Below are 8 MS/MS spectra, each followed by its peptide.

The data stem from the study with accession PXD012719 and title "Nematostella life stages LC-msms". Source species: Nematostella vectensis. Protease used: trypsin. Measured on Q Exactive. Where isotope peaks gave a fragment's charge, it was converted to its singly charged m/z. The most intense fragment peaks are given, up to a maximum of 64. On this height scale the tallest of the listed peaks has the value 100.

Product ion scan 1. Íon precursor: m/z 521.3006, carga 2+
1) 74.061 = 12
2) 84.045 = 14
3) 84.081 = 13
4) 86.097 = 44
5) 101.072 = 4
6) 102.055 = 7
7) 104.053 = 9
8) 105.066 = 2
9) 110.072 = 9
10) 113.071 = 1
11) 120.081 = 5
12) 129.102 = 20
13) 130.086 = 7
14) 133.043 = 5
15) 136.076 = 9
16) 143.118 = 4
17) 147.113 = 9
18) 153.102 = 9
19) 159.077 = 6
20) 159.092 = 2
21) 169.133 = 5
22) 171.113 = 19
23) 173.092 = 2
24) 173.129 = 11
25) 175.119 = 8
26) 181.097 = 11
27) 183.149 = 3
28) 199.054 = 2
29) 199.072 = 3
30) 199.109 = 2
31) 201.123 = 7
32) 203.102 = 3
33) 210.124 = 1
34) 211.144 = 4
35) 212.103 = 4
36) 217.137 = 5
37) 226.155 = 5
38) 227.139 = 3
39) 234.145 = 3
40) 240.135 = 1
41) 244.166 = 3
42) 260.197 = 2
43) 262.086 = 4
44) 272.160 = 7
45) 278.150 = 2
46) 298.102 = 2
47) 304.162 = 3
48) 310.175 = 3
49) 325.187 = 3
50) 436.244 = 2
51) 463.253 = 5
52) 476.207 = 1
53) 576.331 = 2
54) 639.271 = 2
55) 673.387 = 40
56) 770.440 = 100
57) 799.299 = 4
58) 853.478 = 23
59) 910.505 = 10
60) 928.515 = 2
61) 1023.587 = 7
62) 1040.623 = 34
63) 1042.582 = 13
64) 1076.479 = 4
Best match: IGTPPITQSK, almost certain
Calculated mass: 1040.5866 Da; From protein: Chitin-binding type-4 domain-containing protein (NEMVEDRAFT_v1g216683, A7SSA4); Neutral mass: 1040.587 Da
Identified fragments: 147.113 = y(1) +K; 234.145 = y(2) +S; 463.253 = y(4) +TQ; 576.331 = y(5) +I; 673.387 = y(6) +P; 770.440 = y(7) +P; 436.244 = y(8) 2+ +T; 928.515 = y(9) +G; 171.113 = b(2) +IG; 272.160 = b(3) +T; 129.102 = y(1)-H2O; 130.086 = y(1)-NH3; 853.478 = y(8)-H2O; 910.505 = y(9)-H2O; 153.102 = b(2)-H2O; 143.118 = a(2); 244.166 = a(3); 159.077 = internal-GT; 181.097 = internal-TP-H2O; 183.149 = internal-PI-CO; 199.109 = internal-TP; 211.144 = internal-PI; 74.061 = imm T; 84.045 = imm Q-NH3; 84.081 = imm K-NH3; 86.097 = imm L/I; 101.072 = imm Q

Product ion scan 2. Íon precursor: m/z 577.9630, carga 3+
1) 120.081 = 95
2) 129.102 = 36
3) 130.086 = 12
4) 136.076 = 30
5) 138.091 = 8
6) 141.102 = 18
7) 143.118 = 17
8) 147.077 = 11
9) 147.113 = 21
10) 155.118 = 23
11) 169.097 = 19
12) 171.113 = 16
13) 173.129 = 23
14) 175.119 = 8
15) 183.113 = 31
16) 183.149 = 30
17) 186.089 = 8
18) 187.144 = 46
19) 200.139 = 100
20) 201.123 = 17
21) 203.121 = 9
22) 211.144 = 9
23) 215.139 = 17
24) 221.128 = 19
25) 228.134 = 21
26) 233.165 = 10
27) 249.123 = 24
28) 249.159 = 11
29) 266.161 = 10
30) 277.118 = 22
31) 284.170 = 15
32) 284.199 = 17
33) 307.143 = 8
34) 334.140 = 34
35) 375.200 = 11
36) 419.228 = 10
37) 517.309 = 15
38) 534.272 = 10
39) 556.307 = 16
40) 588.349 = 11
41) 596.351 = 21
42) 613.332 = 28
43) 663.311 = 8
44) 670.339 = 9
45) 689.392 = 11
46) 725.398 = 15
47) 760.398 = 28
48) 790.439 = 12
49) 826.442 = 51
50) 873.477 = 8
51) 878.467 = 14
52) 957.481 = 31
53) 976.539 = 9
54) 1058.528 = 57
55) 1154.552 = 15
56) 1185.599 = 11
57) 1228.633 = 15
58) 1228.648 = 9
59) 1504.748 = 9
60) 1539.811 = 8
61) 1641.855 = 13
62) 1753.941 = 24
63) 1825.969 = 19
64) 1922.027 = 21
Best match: NLFEGLTMTEAQLHK, almost certain
Calculated mass: 1730.8662 Da; From protein: GrpE protein homolog (NEMVEDRAFT_v1g179966, A7RMW1); Neutral mass: 1730.867 Da
Identified fragments: 147.113 = y(1) +K; 284.170 = y(2) +H; 596.351 = y(5) +AQL; 725.398 = y(6) +E; 826.442 = y(7) +T; 957.481 = y(8) +M; 1058.528 = y(9) +T; 1228.633 = y(11) +GL; 1504.748 = y(13) +FE; 228.134 = b(2) +NL; 375.200 = b(3) +F; 129.102 = y(1)-H2O; 130.086 = y(1)-NH3; 266.161 = y(2)-H2O; 670.339 = y(12)-H2O 2+; 200.139 = a(2); 334.140 = internal-FEG; 120.081 = imm F

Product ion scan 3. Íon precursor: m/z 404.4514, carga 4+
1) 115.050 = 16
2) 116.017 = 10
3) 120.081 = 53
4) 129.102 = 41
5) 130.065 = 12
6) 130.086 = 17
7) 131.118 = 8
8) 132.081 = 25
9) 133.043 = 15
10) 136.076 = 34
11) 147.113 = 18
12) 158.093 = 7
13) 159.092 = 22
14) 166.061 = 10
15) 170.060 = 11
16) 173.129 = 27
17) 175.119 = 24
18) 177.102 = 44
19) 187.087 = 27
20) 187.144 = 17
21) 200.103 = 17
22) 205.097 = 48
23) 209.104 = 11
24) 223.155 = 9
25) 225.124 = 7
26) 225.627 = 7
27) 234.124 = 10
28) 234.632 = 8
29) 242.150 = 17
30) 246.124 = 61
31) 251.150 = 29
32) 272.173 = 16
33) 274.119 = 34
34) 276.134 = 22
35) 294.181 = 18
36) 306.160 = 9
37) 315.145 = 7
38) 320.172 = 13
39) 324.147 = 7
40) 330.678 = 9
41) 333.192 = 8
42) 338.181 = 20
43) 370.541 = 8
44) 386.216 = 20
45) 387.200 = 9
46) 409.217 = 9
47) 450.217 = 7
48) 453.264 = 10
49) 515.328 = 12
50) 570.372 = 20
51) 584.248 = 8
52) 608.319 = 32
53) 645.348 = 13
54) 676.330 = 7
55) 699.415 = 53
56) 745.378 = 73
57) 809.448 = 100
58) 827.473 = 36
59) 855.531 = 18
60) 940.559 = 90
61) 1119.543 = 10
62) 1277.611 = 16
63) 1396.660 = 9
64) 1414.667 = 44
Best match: SLHASC(cam)TIHWQFK, almost certain
Calculated mass: 1613.7773 Da; From protein: Uncharacterized protein (NEMVEDRAFT_v1g238047, A7RG96); Neutral mass: 1613.776 Da
Identified fragments: 147.113 = y(1) +K; 294.181 = y(2) +F; 608.319 = y(4) +WQ; 745.378 = y(5) +H; 1119.543 = y(8) +C(cam)TI; 1277.611 = y(10) +AS; 1414.667 = y(11) +H; 338.181 = b(3) +SLH; 409.217 = b(4) +A; 129.102 = y(1)-H2O; 130.086 = y(1)-NH3; 1396.660 = y(11)-H2O; 320.172 = b(3)-H2O; 173.129 = a(2); 120.081 = imm F; 133.043 = imm C(cam); 159.092 = imm W

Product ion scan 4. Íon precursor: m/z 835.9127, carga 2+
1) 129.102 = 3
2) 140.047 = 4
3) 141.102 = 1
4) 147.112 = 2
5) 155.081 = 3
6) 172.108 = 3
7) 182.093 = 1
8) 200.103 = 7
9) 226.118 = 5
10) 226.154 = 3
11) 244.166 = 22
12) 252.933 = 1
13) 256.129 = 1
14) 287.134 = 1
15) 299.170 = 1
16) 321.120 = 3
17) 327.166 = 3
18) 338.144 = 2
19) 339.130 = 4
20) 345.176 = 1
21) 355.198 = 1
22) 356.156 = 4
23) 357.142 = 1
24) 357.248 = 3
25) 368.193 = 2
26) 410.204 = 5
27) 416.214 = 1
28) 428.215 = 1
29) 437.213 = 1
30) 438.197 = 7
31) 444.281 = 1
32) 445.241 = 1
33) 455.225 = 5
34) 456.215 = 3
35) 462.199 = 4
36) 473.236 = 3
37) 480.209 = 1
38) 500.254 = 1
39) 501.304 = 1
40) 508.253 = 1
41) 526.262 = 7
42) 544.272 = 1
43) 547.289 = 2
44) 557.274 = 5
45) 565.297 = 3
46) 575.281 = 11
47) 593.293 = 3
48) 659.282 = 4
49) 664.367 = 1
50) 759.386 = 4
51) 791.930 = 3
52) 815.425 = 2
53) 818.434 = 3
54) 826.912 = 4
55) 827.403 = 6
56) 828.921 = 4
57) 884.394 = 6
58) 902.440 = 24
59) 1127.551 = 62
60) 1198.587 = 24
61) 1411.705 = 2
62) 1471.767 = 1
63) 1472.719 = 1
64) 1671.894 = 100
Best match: QASSVAPQPSSQMQPK, highly likely
Calculated mass: 1669.8094 Da; From protein: Uncharacterized protein (NEMVEDRAFT_v1g248636, A7T2Y7); Neutral mass: 1669.811 Da
Identified fragments: 147.112 = y(1) +K; 244.166 = y(2) +P; 902.440 = y(8); 1127.551 = y(10) +PQ; 1198.587 = y(11) +A; 200.103 = b(2) +QA; 287.134 = b(3) +S; 473.236 = b(5) +SV; 544.272 = b(6) +A; 129.102 = y(1)-H2O; 226.154 = y(2)-H2O; 355.198 = y(3)-NH3; 182.093 = b(2)-H2O; 356.156 = b(4)-H2O; 357.142 = b(4)-NH3; 455.225 = b(5)-H2O; 526.262 = b(6)-H2O; 172.108 = a(2); 445.241 = a(5); 826.912 = precursor-H2O 2+; 827.403 = precursor-NH3 2+; 226.118 = internal-PQ; 345.176 = internal-ASSV; 410.204 = internal-PQPS; 659.282 = internal-PSSQMQ

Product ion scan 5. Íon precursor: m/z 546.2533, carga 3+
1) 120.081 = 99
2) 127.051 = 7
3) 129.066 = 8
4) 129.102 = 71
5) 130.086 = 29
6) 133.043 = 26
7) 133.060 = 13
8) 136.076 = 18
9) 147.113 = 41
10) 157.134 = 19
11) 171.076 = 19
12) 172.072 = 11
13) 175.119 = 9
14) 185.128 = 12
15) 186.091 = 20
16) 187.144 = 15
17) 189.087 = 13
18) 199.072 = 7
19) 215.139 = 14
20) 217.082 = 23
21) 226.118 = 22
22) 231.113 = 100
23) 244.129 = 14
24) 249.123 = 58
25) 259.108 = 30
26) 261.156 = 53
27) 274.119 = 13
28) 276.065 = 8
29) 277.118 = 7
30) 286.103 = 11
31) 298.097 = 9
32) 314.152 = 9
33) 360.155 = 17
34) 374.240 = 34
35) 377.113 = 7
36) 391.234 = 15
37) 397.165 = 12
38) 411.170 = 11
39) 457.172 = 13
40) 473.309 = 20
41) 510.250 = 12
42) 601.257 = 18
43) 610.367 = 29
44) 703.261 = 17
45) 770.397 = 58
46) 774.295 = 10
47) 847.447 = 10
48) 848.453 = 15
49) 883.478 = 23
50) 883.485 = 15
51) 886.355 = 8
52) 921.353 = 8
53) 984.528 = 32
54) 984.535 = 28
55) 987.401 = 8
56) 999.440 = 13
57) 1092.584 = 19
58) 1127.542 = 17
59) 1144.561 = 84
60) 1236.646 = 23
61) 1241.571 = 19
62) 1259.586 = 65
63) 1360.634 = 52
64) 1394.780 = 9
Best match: EFTDC(cam)TLC(cam)HVINK, almost certain
Calculated mass: 1635.7385 Da; From protein: Calpain-6 (NEMVEDRAFT_v1g191580, A7SN59); Neutral mass: 1635.738 Da
Identified fragments: 147.113 = y(1) +K; 261.156 = y(2) +N; 374.240 = y(3) +I; 473.309 = y(4) +V; 610.367 = y(5) +H; 770.397 = y(6) +C(cam); 883.485 = y(7) +L; 984.528 = y(8) +T; 1144.561 = y(9) +C(cam); 1259.586 = y(10) +D; 1360.634 = y(11) +T; 277.118 = b(2) +EF; 129.102 = y(1)-H2O; 130.086 = y(1)-NH3; 244.129 = y(2)-NH3; 1127.542 = y(9)-NH3; 1241.571 = y(10)-H2O; 259.108 = b(2)-H2O; 360.155 = b(3)-H2O; 249.123 = a(2); 187.144 = internal-TL-CO; 189.087 = internal-TD-CO; 199.072 = internal-TD-H2O; 215.139 = internal-TL; 217.082 = internal-TD; 276.065 = internal-DC(cam); 298.097 = internal-C(cam)H; 377.113 = internal-TDC(cam); 397.165 = internal-C(cam)HV; 510.250 = internal-LC(cam)HV; 120.081 = imm F; 133.043 = imm C(cam)

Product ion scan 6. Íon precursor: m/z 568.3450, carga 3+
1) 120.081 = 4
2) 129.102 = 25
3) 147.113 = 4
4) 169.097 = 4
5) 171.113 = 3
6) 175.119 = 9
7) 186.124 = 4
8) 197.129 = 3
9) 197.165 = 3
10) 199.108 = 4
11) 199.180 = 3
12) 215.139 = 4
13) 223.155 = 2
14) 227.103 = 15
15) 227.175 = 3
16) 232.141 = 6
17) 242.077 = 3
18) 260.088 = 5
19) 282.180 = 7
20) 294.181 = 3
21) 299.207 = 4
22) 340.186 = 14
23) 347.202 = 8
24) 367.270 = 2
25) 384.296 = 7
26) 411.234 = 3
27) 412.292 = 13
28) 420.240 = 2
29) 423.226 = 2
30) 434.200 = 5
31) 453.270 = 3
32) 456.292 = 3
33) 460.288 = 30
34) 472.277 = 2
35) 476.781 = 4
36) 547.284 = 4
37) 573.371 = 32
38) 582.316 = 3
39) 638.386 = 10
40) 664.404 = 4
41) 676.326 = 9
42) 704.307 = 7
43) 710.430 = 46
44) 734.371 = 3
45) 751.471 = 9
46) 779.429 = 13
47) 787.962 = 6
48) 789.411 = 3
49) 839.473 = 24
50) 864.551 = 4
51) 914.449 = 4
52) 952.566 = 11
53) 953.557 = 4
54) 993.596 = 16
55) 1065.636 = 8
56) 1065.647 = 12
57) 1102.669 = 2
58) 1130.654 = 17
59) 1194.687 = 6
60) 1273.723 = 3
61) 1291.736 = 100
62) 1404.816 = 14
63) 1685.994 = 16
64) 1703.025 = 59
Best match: KGLLPEILEHLLTAR, almost certain
Calculated mass: 1702.0141 Da; From protein: DNA polymerase (NEMVEDRAFT_v1g233970, A7RH52); Neutral mass: 1702.013 Da
Identified fragments: 175.119 = y(1) +R; 347.202 = y(3) +TA; 460.288 = y(4) +L; 573.371 = y(5) +L; 710.430 = y(6) +H; 839.473 = y(7) +E; 420.240 = y(7) 2+; 952.566 = y(8) +L; 476.781 = y(8) 2+; 1065.636 = y(9) +I; 1194.687 = y(10) +E; 1291.736 = y(11) +P; 1404.816 = y(12) +L; 787.962 = y(14) 2+ +GL; 186.124 = b(2) +KG; 299.207 = b(3) +L; 412.292 = b(4) +L; 638.386 = b(6) +PE; 751.471 = b(7) +I; 864.551 = b(8) +L; 993.596 = b(9) +E; 1130.654 = b(10) +H; 411.234 = y(7)-H2O 2+; 1273.723 = y(11)-H2O; 169.097 = b(2)-NH3; 282.180 = b(3)-NH3; 384.296 = a(4); 1703.025 = precursor; 171.113 = internal-GL; 197.129 = internal-LT-H2O; 199.108 = internal-PE-CO; 199.180 = internal-LL-CO; 215.139 = internal-LT; 227.103 = internal-PE; 227.175 = internal-LL; 340.186 = internal-LPE; 453.270 = internal-LLPE; 582.316 = internal-PEILE

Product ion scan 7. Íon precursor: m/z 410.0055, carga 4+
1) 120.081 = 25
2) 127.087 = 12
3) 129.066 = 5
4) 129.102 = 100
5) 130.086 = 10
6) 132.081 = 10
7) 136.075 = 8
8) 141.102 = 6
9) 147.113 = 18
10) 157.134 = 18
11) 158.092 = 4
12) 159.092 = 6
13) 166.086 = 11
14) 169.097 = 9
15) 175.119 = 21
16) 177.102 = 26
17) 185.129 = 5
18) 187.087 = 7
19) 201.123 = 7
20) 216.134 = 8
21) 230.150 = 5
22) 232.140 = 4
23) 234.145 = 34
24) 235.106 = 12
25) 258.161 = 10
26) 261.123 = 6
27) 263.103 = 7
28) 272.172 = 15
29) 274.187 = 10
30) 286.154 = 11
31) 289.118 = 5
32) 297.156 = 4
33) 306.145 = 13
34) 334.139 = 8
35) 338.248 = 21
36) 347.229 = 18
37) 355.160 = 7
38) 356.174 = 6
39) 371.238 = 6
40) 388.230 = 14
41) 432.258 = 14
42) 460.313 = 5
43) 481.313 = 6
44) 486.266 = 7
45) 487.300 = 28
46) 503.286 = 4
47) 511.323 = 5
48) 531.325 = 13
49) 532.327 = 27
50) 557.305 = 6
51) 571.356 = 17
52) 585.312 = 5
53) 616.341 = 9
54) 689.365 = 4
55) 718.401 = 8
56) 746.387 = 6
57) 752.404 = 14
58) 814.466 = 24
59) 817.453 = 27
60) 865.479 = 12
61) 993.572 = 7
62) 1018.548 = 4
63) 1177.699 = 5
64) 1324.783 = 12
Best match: AIKPALTKPAADLISK, almost certain
Calculated mass: 1635.9923 Da; From protein: DNA replication licensing factor MCM3 (NEMVEDRAFT_v1g215383, A7SPE9); Neutral mass: 1635.993 Da
Identified fragments: 147.113 = y(1) +K; 234.145 = y(2) +S; 347.229 = y(3) +I; 460.313 = y(4) +L; 814.466 = y(8); 1324.783 = y(13); 185.129 = b(2) +AI; 481.313 = b(5) +KPA; 1177.699 = b(12); 129.102 = y(1)-H2O; 130.086 = y(1)-NH3; 216.134 = y(2)-H2O; 157.134 = a(2); 355.160 = internal-PAAD; 511.323 = internal-PALTK

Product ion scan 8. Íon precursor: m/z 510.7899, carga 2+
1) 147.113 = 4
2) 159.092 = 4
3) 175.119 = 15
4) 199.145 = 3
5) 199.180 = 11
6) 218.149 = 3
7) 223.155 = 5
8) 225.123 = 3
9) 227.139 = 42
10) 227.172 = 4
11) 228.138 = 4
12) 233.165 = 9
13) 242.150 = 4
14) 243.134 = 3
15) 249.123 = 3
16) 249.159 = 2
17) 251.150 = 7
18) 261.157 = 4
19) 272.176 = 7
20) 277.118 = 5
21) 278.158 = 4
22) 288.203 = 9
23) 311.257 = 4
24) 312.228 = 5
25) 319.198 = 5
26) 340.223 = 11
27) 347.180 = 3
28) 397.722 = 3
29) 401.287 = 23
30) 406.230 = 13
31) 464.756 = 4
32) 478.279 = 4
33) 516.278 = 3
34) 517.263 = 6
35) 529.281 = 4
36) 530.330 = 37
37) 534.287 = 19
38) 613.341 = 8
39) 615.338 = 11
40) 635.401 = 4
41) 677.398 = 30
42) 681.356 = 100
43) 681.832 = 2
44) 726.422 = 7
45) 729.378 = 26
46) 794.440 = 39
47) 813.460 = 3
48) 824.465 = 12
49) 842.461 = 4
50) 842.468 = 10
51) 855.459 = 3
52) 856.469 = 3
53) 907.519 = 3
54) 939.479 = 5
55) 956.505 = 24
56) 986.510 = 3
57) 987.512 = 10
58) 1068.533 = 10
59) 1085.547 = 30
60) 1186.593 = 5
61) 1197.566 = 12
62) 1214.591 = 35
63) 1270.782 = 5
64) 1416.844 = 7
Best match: (ac)-ALLFQSTAK, almost certain
Calculated mass: 1019.5651 Da; From protein: COMM domain-containing protein (NEMVEDRAFT_v1g235966, A7SUC8); Neutral mass: 1019.565 Da
Identified fragments: 147.113 = y(1) +K; 218.149 = y(2) +A; 319.198 = y(3) +T; 406.230 = y(4) +S; 534.287 = y(5) +Q; 681.356 = y(6) +F; 794.440 = y(7) +L; 397.722 = y(7) 2+; 907.519 = y(8) +L; 227.139 = b(2) +(ac)-AL; 340.223 = b(3) +L; 516.278 = y(5)-H2O; 517.263 = y(5)-NH3; 199.145 = a(2); 312.228 = a(3)